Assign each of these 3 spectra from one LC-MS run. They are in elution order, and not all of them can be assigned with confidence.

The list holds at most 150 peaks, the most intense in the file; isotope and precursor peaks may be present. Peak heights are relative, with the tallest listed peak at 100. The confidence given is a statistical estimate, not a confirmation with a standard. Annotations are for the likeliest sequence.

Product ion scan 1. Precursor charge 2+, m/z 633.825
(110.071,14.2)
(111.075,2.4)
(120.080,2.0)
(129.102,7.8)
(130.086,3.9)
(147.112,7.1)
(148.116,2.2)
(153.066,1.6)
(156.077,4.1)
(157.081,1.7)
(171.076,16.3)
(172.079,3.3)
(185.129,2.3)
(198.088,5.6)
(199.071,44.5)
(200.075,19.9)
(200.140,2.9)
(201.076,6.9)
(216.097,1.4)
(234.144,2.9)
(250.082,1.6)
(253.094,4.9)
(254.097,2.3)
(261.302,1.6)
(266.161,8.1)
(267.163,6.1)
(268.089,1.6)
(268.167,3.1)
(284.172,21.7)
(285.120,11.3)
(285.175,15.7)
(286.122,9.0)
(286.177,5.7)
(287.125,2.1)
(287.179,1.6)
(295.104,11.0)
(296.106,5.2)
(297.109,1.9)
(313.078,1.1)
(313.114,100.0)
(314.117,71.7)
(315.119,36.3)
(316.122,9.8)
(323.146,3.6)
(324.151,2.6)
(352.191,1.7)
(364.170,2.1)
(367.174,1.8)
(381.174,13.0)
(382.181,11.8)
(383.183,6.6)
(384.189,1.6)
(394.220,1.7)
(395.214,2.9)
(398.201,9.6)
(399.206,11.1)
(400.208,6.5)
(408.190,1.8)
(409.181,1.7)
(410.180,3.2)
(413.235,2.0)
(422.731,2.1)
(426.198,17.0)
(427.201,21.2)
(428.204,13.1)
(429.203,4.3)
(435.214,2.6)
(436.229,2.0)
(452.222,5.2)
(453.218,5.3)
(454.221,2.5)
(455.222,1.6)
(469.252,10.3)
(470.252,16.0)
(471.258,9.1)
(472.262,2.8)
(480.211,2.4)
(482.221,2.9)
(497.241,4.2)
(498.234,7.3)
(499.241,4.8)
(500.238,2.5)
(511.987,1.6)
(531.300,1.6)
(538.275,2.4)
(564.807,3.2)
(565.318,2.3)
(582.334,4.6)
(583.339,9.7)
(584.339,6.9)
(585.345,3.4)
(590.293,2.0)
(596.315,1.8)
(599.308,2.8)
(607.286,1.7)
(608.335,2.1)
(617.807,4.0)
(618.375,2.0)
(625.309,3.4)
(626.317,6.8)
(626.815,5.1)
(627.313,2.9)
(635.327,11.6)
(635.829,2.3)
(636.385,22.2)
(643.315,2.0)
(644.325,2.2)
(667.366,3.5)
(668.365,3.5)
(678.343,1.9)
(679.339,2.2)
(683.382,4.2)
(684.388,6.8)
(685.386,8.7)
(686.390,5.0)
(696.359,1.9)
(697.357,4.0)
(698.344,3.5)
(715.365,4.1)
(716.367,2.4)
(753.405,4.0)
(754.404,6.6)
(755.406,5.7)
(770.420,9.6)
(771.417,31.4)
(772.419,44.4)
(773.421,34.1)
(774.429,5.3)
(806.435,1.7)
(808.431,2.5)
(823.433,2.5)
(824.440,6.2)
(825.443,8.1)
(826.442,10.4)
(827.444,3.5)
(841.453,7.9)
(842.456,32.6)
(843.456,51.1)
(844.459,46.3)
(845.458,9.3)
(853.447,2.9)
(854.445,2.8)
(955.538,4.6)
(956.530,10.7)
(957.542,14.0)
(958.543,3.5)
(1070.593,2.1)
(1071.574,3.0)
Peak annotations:
| m/z | ion |
|---|---|
| 110.07 | Imm-H |
| 111.08 | Imm-H iso1 |
| 129.10 | y1-H2O |
| 130.09 | y1-NH3 |
| 147.11 | y1 |
| 148.12 | y1 iso1 |
| 171.08 | a2 |
| 172.08 | a2 iso1 |
| 199.07 | b2 |
| 266.16 | y2-H2O |
| 284.17 | y2 |
| 285.12 | a3 |
| 295.10 | b3-H2O |
| 296.11 | b3-H2O iso1 |
| 297.11 | b3-H2O iso2 |
| 313.11 | b3 |
| 323.15 | int. GQH |
| 394.22 | y3-H2O |
| 398.20 | a4 |
| 408.19 | b4-H2O |
| 426.20 | b4 |
| 436.23 | int. LGQH |
| 452.22 | y4-NH3 |
| 469.25 | y4 |
| 480.21 | b5-NH3 |
| 497.24 | b5 |
| 582.33 | y5 |
| 625.31 | precursor-NH3²⁺ |
| 683.38 | y6 |
| 770.42 | y7 |
| 823.43 | y8-H2O |
| 841.45 | y8 |
Proposed peptide: [+26.0157]-DGNLASTLGQHK (prob. 85%)
Theoretical neutral mass: 1265.6364 Da
Cleavages seen: 9 of 11
Precursor neutral mass: 1265.635 Da
Residues the ladder does not order: D1-G2, G9-Q10

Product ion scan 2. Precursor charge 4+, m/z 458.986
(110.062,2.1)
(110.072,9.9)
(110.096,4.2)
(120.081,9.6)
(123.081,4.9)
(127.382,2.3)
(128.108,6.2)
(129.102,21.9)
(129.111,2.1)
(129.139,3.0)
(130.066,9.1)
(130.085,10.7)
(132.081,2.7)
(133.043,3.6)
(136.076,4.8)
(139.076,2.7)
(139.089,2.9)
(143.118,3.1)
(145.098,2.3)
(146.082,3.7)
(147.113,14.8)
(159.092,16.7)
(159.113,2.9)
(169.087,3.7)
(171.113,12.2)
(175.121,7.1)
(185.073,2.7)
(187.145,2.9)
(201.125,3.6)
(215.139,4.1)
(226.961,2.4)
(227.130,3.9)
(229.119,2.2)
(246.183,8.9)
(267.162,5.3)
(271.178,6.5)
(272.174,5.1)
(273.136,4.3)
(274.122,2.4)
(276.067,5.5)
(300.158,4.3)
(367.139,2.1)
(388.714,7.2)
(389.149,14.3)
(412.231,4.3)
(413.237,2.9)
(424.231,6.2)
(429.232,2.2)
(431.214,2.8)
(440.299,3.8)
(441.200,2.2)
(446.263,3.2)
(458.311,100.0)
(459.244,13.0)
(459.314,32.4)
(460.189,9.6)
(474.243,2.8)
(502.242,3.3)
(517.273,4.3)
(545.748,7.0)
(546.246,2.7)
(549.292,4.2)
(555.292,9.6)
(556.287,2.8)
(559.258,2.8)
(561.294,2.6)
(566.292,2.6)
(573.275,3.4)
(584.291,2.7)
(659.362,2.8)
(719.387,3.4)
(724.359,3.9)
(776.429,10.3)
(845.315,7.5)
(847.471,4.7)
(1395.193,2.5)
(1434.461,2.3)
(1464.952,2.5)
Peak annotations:
| m/z | ion |
|---|---|
| 110.07 | Imm-H |
| 129.10 | y1-H2O |
| 130.09 | y1-NH3 |
| 133.04 | Imm-C(cam) |
| 147.11 | y1 |
| 159.09 | Imm-W |
| 201.13 | y2-NH3 |
| 274.12 | b2 |
| 300.16 | int. DIA |
| 388.71 | y7²⁺ |
| 389.15 | b3 |
| 412.23 | y3 |
| 424.23 | y8²⁺ |
| 460.19 | int. C[+57.0215]DIA |
| 474.24 | a4 |
| 502.24 | b4 |
| 517.27 | y9²⁺ |
| 549.29 | y4 |
| 573.28 | b5 |
| 719.39 | y6 |
| 776.43 | y7 |
| 847.47 | y8 |
Proposed peptide: IC[+57.0215]DIAINWAGGLHH[+57.0215]AK (prob. 70%)
Precursor neutral mass: 1831.915 Da

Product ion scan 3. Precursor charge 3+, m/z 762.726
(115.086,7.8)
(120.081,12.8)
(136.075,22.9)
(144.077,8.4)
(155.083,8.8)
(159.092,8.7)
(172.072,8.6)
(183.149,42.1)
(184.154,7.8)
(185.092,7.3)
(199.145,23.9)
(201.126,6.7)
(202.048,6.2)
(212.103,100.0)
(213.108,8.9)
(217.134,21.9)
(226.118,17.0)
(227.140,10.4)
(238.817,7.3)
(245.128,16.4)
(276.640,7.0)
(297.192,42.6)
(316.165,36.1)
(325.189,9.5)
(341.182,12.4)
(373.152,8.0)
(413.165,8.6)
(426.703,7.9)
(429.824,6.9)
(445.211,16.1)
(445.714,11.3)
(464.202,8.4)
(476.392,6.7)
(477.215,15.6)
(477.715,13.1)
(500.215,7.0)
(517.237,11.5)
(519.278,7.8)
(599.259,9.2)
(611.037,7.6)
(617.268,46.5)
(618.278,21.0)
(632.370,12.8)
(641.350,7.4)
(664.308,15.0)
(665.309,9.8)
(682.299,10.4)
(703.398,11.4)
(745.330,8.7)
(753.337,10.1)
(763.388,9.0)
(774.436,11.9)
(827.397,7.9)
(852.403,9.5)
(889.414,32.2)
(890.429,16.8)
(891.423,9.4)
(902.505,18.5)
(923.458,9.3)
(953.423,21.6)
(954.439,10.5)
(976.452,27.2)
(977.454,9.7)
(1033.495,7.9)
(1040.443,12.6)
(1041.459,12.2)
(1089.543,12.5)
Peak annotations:
| m/z | ion |
|---|---|
| 136.08 | Imm-Y |
| 199.15 | a2 |
| 227.14 | b2 |
| 341.18 | b3 |
| 519.28 | y5 |
| 632.37 | y6 |
| 682.30 | b6 |
| 703.40 | y7 |
| 753.34 | b7 |
| 774.44 | y8 |
| 852.40 | b8 |
| 902.51 | y9 |
| 923.46 | b9 |
Proposed peptide: [+26.0157]-SINPDEAVAYGAAVQAAILSGDK (prob. 85%)
Theoretical neutral mass: 2285.1539 Da
Cleavages seen: 11 of 22
Precursor neutral mass: 2285.156 Da
Residues the ladder does not order: S1-I2, P4-E6, Y10-V14, L19-K23

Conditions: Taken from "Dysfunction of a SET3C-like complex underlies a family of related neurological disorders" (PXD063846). The sample comes from Mus musculus. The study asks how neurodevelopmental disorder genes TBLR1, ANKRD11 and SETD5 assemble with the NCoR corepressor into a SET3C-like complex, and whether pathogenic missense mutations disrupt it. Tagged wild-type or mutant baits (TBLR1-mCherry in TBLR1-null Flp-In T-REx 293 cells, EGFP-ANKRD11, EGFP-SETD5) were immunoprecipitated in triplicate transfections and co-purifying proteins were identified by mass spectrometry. Peptides were generated by digestion with trypsin. The peptide ions were fragmented by HCD.